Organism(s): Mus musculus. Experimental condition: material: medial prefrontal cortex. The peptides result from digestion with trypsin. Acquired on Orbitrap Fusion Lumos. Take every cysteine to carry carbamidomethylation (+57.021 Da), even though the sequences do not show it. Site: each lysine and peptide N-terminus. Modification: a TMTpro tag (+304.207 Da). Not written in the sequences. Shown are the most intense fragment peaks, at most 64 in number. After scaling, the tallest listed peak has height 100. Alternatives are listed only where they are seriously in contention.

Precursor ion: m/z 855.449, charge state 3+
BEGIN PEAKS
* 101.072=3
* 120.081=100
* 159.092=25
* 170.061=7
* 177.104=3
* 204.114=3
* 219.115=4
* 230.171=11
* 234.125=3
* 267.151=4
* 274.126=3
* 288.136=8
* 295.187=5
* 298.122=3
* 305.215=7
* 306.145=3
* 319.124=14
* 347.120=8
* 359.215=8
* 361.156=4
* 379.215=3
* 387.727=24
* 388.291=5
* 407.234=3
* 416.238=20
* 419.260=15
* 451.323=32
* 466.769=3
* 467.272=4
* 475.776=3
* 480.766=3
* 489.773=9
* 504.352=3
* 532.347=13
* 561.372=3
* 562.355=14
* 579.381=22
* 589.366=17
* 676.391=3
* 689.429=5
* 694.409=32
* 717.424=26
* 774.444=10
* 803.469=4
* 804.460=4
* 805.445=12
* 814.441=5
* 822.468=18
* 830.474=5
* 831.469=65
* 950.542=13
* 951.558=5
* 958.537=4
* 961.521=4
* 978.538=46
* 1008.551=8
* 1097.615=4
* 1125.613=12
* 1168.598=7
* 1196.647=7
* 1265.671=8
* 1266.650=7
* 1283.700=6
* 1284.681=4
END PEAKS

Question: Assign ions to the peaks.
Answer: imm(Q) 101.072; imm(F) 120.081; imm(W) 159.092; FA internal 219.115; LC internal 274.126; FAS-H2O internal 288.136; intact tag 305.215; FAS internal 306.145; CW-CO internal 319.124; CW internal 347.120; SLC internal 361.156; b1 419.260; y1 451.323; a2 504.352; b2 532.347; a3 561.372; y2-NH3 562.355; y2 579.381; b3 589.366; a4 689.429; y3 694.409; b4 717.424; b5 774.444; a6 803.469; y4-H2O 804.460; y4-NH3 805.445; b6-NH3 814.441; y4 822.468; b6 831.469; a7 950.542; b7-NH3 961.521; b7 978.538; y5 1008.551; a8 1097.615; b8 1125.613; b9 1196.647; b10-H2O 1265.671; b10-NH3 1266.650

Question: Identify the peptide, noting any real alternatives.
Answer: NLGQGGFFASLCWQDQK
Conf.: 0.99

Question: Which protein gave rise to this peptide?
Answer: Auxilin (Dnajc6, Q80TZ3), residues 444 to 460.

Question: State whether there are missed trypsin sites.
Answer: Zero missed sites.

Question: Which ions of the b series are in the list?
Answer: b1, b2, b3, b4, b5, b6, b7, b8 and b9.